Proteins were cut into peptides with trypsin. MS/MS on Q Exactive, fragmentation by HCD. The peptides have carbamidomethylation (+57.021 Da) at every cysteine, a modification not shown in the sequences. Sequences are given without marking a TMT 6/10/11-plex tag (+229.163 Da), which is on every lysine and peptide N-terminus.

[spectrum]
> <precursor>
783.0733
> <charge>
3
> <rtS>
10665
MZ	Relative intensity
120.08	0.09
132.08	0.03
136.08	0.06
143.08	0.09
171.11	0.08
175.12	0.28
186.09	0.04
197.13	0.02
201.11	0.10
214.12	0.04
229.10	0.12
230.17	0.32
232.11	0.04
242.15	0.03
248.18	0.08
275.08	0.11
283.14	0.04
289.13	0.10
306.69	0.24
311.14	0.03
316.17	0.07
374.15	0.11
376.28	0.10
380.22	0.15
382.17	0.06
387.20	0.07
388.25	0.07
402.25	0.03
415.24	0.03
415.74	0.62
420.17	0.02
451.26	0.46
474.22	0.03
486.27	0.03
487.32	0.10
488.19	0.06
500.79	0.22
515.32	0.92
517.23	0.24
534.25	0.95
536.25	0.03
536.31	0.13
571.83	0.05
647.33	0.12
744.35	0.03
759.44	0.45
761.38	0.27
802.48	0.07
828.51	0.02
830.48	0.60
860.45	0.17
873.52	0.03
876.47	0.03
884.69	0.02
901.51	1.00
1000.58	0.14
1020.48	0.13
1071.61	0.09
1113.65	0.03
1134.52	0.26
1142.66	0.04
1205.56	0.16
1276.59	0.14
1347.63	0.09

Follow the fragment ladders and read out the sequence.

The precursor sits at m/z 783.0733 with charge 3+, so the neutral mass is 2346.198 Da.

Reading the y ions from the C-terminus, with water plus a proton (19.018) as the start:
y1 175.12: +156.10 = R
y 534.25: +359.13 = a stretch that the mass alone does not identify
y 647.33: +113.08 = L/I
y 761.38: +114.05 = N
y 860.45: +99.07 = V
y 1020.48: +160.03 = C(+57.02)
y 1134.52: +114.04 = N
y 1205.56: +71.04 = A
y 1276.59: +71.03 = A
y 1347.63: +71.04 = A
From: last y ion; to: whole peptide (MH+); difference: 999.58 = a stretch that the mass alone does not identify

The b series goes from the N-terminus, and its starting value is a proton (1.007):
b2 515.32: +514.31 = a gap that may be E + R, or V + W, after taking off the terminal +229.16 (this step gives no order)
b4 759.44: +244.12 = a gap that may be F + P, or L/I + M (this step gives no order)
b5 830.48: +71.04 = A
b6 901.51: +71.03 = A
b7 1000.58: +99.07 = V
b8 1071.61: +71.03 = A
b9 1142.66: +71.05 = A

Combined: [514.31][244.12]AAVAAANCVNL[359.13]R. These steps give only the mass of each gap. Leu and Ile weigh the same, so both are written L.

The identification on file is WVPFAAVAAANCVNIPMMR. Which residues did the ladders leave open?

- [TMT6plex]-WV: calculated 514.311, observed 514.31
- PF: calculated 244.121, observed 244.12
- PMM: calculated 359.134, observed 359.13
Calculated mass 2346.200 Da; observed 2346.198 Da.

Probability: 99%
Interpreted peaks: Imm-F (120.08), internal-AA (143.08), internal-AV (171.11), y(1) (175.12), internal-AN (186.09), internal-VP (197.13), internal-PM-CO (201.11), internal-VN (214.12), internal-PM (229.10), whole tag (230.17), internal-AAV (242.15), internal-NC (275.08), y(2)-NH3 (289.13), internal-PFA (316.17), internal-NCV (374.15), internal-PFAA (387.20), a(1) (388.25), y(3)-NH3 (420.17), internal-PFAAV (486.27), a(2) (487.32), internal-NCVN (488.19), b(2) (515.32), y(4)-NH3 (517.23), y(4) (534.25), y(5) (647.33), y(6)-NH3 (744.35), b(4) (759.44), y(6) (761.38), a(5) (802.48), b(5) (830.48), y(7) (860.45), a(6) (873.52), b(6) (901.51), b(7) (1000.58), y(8) (1020.48), b(8) (1071.61), y(9) (1134.52), b(9) (1142.66), y(10) (1205.56), y(11) (1276.59), y(12) (1347.63)